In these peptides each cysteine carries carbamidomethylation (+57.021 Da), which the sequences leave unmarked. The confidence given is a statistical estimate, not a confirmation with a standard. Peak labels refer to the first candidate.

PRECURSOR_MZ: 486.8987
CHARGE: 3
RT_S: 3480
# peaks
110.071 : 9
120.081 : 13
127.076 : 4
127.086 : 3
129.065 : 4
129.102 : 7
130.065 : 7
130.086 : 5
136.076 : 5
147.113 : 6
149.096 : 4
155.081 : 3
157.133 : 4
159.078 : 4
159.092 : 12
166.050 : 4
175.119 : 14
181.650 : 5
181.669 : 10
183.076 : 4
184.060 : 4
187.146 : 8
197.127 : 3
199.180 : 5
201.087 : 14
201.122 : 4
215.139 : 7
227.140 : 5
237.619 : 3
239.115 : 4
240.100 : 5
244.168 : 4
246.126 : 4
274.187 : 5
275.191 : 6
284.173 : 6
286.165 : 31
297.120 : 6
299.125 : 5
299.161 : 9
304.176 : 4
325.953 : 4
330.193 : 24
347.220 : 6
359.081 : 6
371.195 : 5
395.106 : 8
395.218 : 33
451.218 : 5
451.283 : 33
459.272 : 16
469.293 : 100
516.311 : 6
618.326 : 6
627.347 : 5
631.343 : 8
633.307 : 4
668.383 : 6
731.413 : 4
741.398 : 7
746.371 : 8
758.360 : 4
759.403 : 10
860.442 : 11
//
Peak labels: 110.071 (Imm-H) | 129.102 (y1-H2O) | 130.086 (y1-NH3) | 147.113 (y1) | 159.092 (Imm-W) | 239.115 (b2-H2O) | 240.100 (b2-NH3) | 284.173 (y2) | 297.120 (b3-NH3) | 371.195 (y6^2+) | 627.347 (y5) | 741.398 (y6)
Top hit: QQGMSWNTIEHK
Confidence: high
PTMs: none; Elemental formula: C62H95N19O20S; Theoretical neutral mass: 1457.6721 Da; Precursor error: +1.5 ppm; Matched intensity: 13%; Backbone bonds with an ion: 4 of 11; Protein match: Probable O-methyltransferase Rv1703c (Rv1703c, L0TAD5); Location: 202-213; Measured neutral mass: 1457.674 Da; Order not fixed by the main ion series: Q1-W6, T8-E10

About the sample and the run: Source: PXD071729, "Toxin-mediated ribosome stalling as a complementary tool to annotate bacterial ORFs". The specimen is from Mycobacterium tuberculosis H37Rv. Digestion protease: trypsin. The measurements were made on Orbitrap Eclipse.